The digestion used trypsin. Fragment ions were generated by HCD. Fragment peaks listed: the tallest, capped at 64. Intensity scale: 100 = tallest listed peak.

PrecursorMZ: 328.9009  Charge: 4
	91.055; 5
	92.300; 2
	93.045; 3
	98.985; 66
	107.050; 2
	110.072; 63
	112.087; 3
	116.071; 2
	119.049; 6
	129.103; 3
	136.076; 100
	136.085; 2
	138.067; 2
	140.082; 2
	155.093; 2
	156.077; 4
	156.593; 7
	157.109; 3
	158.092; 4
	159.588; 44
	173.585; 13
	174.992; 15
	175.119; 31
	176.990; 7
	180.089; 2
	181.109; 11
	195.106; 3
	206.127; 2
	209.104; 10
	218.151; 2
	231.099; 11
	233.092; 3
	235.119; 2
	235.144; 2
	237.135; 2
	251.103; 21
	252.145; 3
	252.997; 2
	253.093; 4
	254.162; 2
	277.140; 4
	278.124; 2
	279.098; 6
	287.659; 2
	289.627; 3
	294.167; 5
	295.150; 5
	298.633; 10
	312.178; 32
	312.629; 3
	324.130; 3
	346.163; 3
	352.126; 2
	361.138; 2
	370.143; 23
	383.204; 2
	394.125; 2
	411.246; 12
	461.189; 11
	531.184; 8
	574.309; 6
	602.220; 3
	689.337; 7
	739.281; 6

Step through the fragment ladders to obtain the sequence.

The precursor ion (m/z 328.9009, charge 4+) has a neutral mass of 1311.574 Da.

y-ion series, C-terminus onward, starting at 19.018 (water plus a proton):
y1 175.119: +156.101 = R
y2 312.178: +137.059 = H
y3 411.246: +99.068 = V
y4 574.309: +163.063 = Y
y5 689.337: +115.028 = D
Subtract the last y ion from the whole peptide (MH+): 623.24 = an open gap

b series, reading in from the N-terminus, initial value a proton (1.007):
b2 209.104: +208.097 = perhaps A + H (order unknown)
b3 346.163: +137.059 = H
b4 461.189: +115.026 = D
b6 739.281: +278.092 = perhaps D + Y, or F + M, or M + M(+15.99) (order unknown)

Given the precursor mass, the b ion at 461.189 and the y ion at 689.337 break bonds that are 163.06 apart: Y

Reading, N- to C-terminus: [208.097 Da]HDYDYVHR (unresolved stretches are given as masses).

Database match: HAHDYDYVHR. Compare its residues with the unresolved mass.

Gap 208.097 -> HA (208.096)
Its calculated mass is 1311.574 Da, and the precursor gives 1311.574.

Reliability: 99%
Ions assigned: 110.072 immonium H, 112.087 immonium R-NH3, 136.076 immonium Y, 156.593 y2++, 157.109 y1-H2O, 158.092 y1-NH3, 173.585 b3++, 175.119 y1, 181.109 a2, 206.127 y3++, 209.104 b2, 231.099 b4++, 237.135 internal VH, 251.103 internal DY-CO, 253.093 internal HD, 279.098 internal DY, 287.659 y4++, 294.167 y2-H2O, 295.150 y2-NH3, 312.178 y2, 312.629 b5++, 324.130 internal AHD, 346.163 b3, 361.138 b6-H2O++, 370.143 b6++, 394.125 internal DYD, 411.246 y3, 461.189 b4, 531.184 internal HDYD, 574.309 y4, 689.337 y5, 739.281 b6